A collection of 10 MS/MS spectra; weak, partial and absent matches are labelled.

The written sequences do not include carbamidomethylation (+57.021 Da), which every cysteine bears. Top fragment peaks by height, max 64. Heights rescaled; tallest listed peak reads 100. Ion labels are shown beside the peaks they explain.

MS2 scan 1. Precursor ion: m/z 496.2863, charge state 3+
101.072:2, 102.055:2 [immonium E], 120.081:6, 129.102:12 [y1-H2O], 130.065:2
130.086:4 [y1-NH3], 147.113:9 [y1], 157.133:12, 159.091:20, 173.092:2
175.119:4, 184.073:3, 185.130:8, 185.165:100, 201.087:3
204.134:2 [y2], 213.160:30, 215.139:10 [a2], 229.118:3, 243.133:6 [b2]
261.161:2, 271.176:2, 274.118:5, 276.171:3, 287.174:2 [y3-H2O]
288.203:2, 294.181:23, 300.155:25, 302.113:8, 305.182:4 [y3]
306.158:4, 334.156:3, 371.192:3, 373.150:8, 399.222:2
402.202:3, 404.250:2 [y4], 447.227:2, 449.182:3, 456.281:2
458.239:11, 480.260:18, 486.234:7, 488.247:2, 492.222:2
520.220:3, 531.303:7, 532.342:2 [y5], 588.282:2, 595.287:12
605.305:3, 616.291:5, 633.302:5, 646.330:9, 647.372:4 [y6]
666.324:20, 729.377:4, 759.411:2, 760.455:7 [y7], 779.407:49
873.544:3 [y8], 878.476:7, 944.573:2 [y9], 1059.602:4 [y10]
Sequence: IEAIDAILDKVTGK at M+1 (confidence 0.90)

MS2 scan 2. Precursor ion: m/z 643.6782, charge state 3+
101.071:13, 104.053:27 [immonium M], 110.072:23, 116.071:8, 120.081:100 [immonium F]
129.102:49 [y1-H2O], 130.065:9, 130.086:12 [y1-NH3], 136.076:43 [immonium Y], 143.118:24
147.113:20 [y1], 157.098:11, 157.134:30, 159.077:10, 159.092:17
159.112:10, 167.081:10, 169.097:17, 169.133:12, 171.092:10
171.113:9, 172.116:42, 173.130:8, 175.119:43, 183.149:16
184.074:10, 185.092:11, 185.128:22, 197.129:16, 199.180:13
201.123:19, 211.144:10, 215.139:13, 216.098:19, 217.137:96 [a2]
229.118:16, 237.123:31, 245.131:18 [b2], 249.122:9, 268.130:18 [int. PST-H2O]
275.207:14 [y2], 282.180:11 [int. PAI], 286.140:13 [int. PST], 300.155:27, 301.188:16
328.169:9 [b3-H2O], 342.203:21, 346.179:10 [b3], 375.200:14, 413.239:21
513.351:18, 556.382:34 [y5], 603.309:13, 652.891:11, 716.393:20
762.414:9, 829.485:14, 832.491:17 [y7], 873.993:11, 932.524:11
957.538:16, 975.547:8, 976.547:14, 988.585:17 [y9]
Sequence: MITYPSTFGVFEPAIKK (confidence 0.90)

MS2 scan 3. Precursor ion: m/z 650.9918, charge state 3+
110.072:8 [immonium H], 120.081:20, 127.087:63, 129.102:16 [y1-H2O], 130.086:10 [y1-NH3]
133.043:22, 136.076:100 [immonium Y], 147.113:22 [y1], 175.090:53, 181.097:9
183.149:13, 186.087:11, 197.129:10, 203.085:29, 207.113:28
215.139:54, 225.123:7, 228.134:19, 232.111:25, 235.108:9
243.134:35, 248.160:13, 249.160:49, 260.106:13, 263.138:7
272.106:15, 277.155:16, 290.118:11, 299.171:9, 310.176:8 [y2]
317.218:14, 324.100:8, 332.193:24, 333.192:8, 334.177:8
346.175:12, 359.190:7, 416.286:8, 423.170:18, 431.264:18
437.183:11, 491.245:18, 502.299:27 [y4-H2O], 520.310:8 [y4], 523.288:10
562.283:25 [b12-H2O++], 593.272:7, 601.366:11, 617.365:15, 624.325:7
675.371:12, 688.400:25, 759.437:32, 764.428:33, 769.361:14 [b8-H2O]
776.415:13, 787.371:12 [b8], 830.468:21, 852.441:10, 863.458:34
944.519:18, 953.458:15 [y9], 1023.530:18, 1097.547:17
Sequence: GIHASAYSPLGSSDSPLYK at M+1 (confidence 0.90)

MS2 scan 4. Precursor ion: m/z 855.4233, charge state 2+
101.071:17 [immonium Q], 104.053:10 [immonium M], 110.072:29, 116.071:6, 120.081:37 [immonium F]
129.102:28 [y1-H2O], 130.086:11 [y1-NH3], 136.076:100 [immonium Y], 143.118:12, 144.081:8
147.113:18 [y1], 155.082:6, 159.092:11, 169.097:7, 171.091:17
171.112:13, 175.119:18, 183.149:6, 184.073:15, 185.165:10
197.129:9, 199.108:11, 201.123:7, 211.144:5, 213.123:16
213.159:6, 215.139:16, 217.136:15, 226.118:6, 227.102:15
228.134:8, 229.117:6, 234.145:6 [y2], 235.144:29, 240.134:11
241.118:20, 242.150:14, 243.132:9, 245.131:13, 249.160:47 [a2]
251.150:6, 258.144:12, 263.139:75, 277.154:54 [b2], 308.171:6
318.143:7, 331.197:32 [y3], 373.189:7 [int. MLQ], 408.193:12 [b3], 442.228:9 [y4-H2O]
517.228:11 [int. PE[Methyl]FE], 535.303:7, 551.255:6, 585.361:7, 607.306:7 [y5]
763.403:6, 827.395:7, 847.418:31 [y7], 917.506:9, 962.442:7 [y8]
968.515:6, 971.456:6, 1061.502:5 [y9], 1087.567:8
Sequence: YLMLQVDPE[Methyl]FEPSK (confidence 0.85)

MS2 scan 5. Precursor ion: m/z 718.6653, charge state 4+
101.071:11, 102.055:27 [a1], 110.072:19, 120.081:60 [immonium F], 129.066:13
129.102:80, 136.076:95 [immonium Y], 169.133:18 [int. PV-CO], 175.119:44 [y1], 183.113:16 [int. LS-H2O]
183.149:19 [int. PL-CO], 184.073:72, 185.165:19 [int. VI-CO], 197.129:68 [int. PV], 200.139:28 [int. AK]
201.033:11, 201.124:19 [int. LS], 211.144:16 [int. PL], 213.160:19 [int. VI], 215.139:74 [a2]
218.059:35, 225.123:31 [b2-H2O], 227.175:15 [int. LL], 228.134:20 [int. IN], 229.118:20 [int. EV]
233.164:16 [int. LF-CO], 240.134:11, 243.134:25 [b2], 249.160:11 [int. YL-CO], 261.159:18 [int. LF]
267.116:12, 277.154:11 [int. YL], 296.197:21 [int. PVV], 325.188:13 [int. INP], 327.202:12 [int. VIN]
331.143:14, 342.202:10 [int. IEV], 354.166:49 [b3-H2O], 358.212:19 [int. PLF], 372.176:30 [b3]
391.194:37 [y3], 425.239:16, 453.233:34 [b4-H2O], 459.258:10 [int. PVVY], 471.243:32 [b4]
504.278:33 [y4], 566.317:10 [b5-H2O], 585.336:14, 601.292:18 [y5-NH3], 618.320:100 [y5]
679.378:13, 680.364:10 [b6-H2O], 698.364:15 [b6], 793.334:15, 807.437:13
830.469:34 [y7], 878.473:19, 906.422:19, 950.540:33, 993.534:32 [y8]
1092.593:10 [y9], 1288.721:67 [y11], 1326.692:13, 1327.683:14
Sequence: EIEVINPLFLLTAKPVVYLVNLSER at M+2 (confidence 0.98)

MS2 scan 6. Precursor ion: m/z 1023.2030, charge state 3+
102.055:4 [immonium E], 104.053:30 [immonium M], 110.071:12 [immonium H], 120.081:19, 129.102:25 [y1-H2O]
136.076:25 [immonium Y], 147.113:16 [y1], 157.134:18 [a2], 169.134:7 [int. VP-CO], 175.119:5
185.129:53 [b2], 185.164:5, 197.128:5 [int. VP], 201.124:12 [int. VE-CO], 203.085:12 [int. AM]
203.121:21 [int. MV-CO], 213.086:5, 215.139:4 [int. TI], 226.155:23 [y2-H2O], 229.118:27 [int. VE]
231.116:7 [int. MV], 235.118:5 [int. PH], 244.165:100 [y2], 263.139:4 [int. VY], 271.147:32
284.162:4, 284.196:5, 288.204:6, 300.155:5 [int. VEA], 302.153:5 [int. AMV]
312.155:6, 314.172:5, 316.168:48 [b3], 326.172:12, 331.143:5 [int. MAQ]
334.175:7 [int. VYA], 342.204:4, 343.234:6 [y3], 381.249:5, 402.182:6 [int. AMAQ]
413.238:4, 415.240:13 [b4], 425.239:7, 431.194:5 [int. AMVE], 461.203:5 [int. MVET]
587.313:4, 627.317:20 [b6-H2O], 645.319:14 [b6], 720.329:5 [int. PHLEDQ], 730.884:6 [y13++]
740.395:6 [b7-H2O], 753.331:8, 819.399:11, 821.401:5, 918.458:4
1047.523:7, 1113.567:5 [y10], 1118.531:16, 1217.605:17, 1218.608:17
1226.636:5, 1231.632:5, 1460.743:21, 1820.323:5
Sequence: IAMVETIVYAMAQALPHLEDQVVEAVPK at M+2 (confidence 0.65); or IAMVETIVYAMAQ[Deamidated]ALPHLEDQVVEAVPK at M+1 (confidence 0.25)
Deamidation and a 13C precursor both add about 1 Da.

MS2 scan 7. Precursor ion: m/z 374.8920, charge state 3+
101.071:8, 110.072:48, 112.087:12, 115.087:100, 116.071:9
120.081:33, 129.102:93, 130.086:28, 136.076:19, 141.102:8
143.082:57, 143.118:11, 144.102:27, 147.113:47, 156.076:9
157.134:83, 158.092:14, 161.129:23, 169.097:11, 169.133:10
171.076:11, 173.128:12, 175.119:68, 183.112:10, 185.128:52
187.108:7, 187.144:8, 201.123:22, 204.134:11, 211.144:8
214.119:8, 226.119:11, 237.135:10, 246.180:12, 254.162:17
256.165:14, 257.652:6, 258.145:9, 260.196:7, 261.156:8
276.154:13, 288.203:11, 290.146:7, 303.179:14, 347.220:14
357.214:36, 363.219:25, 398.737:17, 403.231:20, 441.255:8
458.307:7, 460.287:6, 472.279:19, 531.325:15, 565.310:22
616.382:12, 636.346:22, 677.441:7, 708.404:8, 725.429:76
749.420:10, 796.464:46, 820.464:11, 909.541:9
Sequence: unassigned

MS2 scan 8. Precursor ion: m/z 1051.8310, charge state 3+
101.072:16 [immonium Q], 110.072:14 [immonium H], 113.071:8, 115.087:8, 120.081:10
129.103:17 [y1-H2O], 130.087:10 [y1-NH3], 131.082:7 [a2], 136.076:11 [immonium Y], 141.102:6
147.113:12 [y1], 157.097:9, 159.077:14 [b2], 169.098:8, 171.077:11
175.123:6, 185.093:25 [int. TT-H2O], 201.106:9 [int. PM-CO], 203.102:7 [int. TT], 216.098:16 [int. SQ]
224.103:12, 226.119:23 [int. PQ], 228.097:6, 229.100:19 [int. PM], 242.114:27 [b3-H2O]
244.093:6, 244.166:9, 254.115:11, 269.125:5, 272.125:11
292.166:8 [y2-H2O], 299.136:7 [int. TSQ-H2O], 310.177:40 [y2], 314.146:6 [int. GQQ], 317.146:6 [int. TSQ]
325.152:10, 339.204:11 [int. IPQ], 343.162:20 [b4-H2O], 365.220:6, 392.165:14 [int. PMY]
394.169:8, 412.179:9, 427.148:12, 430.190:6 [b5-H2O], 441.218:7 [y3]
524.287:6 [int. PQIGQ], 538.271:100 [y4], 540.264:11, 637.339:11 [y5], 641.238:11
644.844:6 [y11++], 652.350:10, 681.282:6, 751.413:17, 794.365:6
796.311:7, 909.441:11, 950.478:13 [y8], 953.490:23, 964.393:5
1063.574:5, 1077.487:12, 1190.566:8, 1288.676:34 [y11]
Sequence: ASTTSQLS[Phospho]VDLEDEHGIPQIGQQVPMYK at M+2 (confidence 0.50); or AST[Phospho]TSQLSVDLEDEHGIPQIGQQVPMYK at M+2 (confidence 0.15); or ASTTS[Phospho]QLSVDLEDEHGIPQIGQQVPMYK at M+2 (confidence 0.15); or ASTT[Phospho]SQLSVDLEDEHGIPQIGQQVPMYK at M+2 (confidence 0.05)
Too few site-determining ions to place the modification firmly.

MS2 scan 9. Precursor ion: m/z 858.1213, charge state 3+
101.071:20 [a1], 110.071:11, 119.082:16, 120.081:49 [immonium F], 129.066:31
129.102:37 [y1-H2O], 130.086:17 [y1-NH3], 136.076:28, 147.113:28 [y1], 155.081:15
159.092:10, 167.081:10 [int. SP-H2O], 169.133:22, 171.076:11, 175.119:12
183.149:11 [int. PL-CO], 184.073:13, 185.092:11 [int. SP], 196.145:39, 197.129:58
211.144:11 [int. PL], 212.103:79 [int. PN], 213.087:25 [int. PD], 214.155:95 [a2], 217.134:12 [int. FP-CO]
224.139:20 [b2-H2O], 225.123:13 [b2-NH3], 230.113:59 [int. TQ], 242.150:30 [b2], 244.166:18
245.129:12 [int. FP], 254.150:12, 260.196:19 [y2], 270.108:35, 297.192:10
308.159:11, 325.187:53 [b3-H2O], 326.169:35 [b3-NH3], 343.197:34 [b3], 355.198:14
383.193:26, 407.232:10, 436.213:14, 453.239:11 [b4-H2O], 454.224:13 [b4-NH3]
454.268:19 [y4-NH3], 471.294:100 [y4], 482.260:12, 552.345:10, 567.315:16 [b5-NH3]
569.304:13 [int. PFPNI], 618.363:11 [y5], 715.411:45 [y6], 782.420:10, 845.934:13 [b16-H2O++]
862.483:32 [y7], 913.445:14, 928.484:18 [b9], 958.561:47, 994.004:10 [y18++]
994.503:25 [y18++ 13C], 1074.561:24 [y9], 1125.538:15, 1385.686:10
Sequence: QITQLMGGVDRSPLPDFPFPNIK at M+2 (confidence 0.90); or QITQ[Deamidated]LMGGVDRSPLPDFPFPNIK at M+1 (confidence 0.10)
Deamidation and a 13C precursor both add about 1 Da.

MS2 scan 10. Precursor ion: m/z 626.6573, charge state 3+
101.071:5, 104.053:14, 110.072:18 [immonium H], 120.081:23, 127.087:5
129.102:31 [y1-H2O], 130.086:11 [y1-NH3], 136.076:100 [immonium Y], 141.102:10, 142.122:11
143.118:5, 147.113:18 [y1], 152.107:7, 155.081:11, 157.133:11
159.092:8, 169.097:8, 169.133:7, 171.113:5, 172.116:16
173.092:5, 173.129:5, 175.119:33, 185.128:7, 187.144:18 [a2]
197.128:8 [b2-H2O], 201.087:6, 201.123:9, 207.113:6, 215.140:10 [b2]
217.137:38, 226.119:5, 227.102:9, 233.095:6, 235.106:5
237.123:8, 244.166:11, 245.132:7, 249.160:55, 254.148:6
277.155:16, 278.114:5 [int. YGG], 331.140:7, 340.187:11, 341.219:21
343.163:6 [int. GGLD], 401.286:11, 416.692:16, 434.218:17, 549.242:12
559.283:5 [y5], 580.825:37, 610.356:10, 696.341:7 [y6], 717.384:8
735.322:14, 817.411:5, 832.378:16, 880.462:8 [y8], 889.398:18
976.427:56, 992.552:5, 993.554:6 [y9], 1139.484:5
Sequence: LTYGGLDYLALHTHSSK at M+2 (confidence 0.85)

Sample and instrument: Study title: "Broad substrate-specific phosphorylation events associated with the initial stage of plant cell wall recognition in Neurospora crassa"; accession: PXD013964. Organism: Neurospora crassa. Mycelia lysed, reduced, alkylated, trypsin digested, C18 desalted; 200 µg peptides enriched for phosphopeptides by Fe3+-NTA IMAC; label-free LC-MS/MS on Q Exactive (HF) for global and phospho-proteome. The protease used was trypsin.